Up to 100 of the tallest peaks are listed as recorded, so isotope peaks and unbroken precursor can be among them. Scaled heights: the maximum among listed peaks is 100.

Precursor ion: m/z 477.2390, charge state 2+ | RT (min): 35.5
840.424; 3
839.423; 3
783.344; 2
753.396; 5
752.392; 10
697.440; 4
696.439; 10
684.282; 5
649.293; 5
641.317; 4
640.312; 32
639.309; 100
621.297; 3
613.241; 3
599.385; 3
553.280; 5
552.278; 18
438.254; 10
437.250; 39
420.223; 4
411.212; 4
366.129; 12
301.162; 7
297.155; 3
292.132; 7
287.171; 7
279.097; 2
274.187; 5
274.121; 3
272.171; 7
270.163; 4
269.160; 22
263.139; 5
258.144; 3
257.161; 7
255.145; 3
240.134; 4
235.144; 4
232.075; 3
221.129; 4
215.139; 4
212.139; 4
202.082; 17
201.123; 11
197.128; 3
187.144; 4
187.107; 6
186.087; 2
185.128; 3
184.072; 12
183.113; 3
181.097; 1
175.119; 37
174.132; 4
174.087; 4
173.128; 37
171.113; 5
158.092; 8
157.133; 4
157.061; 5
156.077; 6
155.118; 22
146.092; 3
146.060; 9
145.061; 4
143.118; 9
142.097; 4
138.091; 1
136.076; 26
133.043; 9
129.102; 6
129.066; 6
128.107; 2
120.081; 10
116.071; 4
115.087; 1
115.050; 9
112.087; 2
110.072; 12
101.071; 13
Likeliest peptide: GGSISDYVR
Reliability: firm, 99%
Modifications: none | Formula: C40H64N12O15 | Precursor mass error: +2.1 ppm | Matched intensity: 64% | Bonds covered: 7 of 8 | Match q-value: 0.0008 | Measured neutral mass: 952.463 Da | Peptide ends: one end was not made by the enzyme | Residues whose order the peaks leave open: none
Annotation:
639.309: y5
437.250: y3
175.119: y1
173.128: int. SI-CO
640.312: y5 M+1
136.076: Imm-Y
552.278: y4
202.082: b3
184.072: b3-H2O
366.129: int. SDY
201.123: int. SI
752.392: y6
438.254: y3 M+1
115.050: b2
158.092: y1-NH3
257.161: y2-NH3
753.396: y6 M+1
553.280: y4 M+1
274.187: y2
263.139: int. YV
411.212: y7-H2O(2+)
240.134: int. GSI-H2O
641.317: y5 M+2
174.132: int. SI-CO M+1
174.087: a3
235.144: int. YV-CO
145.061: int. GS
621.297: y5-H2O
840.424: y7 M+1
839.423: y7
183.113: int. SI-H2O
258.144: int. GSI
297.155: b4-H2O
112.087: Imm-R-NH3
279.097: int. DY

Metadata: The sample was taken from Synechococcus elongatus PCC 7942 = FACHB-805. The sample: strain: PCC 7942; material: isolated thylakoid membranes; genotype: wild type; medium: BG11; treatment: growth light (40 µmol photons m-2 s-1); time: 14 days. Proteins were subjected to digestion with trypsin. MS used: Q Exactive.